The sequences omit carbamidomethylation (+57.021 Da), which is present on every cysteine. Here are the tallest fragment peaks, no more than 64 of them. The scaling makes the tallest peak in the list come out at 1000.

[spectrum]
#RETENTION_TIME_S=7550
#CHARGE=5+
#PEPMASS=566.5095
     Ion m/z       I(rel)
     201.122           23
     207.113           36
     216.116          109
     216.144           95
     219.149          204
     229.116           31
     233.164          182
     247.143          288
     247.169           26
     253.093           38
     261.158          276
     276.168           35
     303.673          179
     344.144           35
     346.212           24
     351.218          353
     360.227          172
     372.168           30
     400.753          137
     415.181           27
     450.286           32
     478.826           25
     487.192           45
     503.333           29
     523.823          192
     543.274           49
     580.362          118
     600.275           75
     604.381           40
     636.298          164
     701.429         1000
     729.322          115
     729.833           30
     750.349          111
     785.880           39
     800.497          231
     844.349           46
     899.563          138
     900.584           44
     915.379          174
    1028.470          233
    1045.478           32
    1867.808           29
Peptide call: AYHDLEDALKDIDAVLFVVPTKVTR, probability 99%
PTMs: none; Calculated monoisotopic mass: 2827.5120 Da; Matched intensity: 88%; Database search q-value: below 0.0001; From protein: Glycerol-3-phosphate dehydrogenase [NAD(P)+] (gpsA, Q93D83); Residues: 63-87; Protein's organism: Streptococcus mutans; Precursor neutral mass: 2827.511 Da; Order not fixed by the main ion series: A1-H3, K10-D11, I12-D13, K22-V23, T24-R25
Marked peaks: 701.429 (y6); 351.218 (y6++); 247.143 (int FV); 261.158 (int LF); 1028.470 (b9); 800.497 (y7); 219.149 (int FV-CO); 523.823 (y9++); 233.164 (int LF-CO); 915.379 (b8); 360.227 (int VLF); 636.298 (b11++); 899.563 (y8); 400.753 (y7++); 580.362 (y10++); 729.322 (b6); 750.349 (b13++); 600.275 (b5); 844.349 (b7); 487.192 (b4); 604.381 (y5); 785.880 (b14++); 253.093 (int HD); 207.113 (a2); 276.168 (y2); 344.144 (int DID); 450.286 (y8++); 229.116 (int DL); 372.168 (b3); 503.333 (y4); 415.181 (int DIDA); 346.212 (int FVV); 201.122 (int VT)

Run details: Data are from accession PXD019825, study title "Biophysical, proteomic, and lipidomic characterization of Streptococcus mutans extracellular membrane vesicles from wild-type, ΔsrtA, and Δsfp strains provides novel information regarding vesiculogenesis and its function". Sample origin: Streptococcus mutans serotype C. Sample conditions: material: cytoplasmic membrane; medium: Terleckyj defined medium; genotype: wild type. Proteins were proteolysed with trypsin. The instrument was Q Exactive HF.